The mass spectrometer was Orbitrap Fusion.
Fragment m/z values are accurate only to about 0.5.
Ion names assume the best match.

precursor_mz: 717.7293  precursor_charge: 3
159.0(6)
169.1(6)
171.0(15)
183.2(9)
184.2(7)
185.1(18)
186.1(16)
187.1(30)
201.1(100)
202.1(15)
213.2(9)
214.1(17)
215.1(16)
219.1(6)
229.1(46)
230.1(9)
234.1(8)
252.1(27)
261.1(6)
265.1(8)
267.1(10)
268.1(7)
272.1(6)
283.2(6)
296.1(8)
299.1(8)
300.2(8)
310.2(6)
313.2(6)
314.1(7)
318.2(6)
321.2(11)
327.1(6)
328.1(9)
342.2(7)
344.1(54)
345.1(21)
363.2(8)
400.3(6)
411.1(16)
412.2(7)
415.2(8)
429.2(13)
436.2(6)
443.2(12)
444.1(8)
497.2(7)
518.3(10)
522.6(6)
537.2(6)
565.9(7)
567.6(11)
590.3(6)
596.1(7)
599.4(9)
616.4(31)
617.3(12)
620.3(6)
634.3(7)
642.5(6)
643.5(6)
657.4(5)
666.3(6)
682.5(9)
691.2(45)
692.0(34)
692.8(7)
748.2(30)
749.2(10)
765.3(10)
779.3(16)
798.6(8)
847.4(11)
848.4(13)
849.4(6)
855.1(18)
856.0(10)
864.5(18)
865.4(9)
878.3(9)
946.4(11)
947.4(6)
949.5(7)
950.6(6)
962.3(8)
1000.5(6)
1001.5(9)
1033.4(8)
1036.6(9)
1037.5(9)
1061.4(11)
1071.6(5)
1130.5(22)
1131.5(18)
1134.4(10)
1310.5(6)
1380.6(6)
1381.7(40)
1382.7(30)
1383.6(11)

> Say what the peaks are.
{"252.1": "y2 +PK[+8.0142]", "518.3": "y4 +HE", "617.3": "y5 +V", "847.4": "y7 +VM", "946.4": "y8 +V", "1061.4": "y9 +D", "599.4": "y10++ +K[+8.0142]", "429.2": "y11+++ +S", "1381.7": "y12 +P", "691.2": "y12++", "798.6": "y14++ +TI", "855.1": "y15++ +I", "962.3": "y17++ +DV", "229.1": "b2 +DL", "344.1": "b3 +D", "443.2": "b4 +V", "657.4": "b6 +IT", "234.1": "y2-H2O", "363.2": "y3-H2O", "682.5": "y12-H2O++", "201.1": "a2", "748.2": "y6 or y13++", "947.4": "y8 M+1", "1382.7": "y12 M+1"}

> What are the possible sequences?
DLDVITIPSK[+8.0142]DVVMVHEPK[+8.0142]
Match probability: 99%

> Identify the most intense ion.
It is a2 at m/z 201.1: the first 2 residues (DL), charge 1+, minus CO.

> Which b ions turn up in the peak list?
b2, b3, b4 and b6.